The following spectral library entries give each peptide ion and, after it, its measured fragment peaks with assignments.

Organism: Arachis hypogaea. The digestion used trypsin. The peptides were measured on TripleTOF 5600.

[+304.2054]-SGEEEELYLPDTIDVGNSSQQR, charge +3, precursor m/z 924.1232
136.075=483 "Imm-Y"
143.102=77
185.092=67 "int PD-CO"
187.145=90
201.184=112
213.087=270 "int PD"
219.186=67
219.198=90
286.150=90 "y2-NH3"
296.123=237
303.178=87 "y2"
305.216=74
314.137=203
392.243=119 "b1"
409.218=67
518.263=104 "y4"
524.228=90
542.241=160 "int PDTID"
542.262=90
578.295=168
578.313=159 "b3"
605.293=90 "y5"
605.310=93
649.422=85
707.333=128
707.356=144 "b4"
759.330=71 "y7-NH3"
776.345=171
776.367=468 "y7"
776.404=150
808.387=107
836.380=380 "b5"
836.411=147
875.415=282
875.439=371 "y8"
937.439=112 "a6"
965.430=1000 "b6"
965.458=387
965.485=96
966.407=83
990.455=353 "y9"
990.483=232
1078.482=239
1078.505=381 "b7"
1078.544=296
1079.528=244
1103.525=87 "y10"
1103.583=125
1204.563=74
1204.589=109 "y11"
1204.627=101
1213.573=121
1241.554=348
1241.581=251 "b8"
1241.619=250
1319.628=90 "y12"
1354.654=196 "b9"
1354.692=99
1416.640=279
1416.675=400 "y13"
1416.705=307
1416.754=108
1417.620=71
1417.664=215
Assignment confidence: high, 99%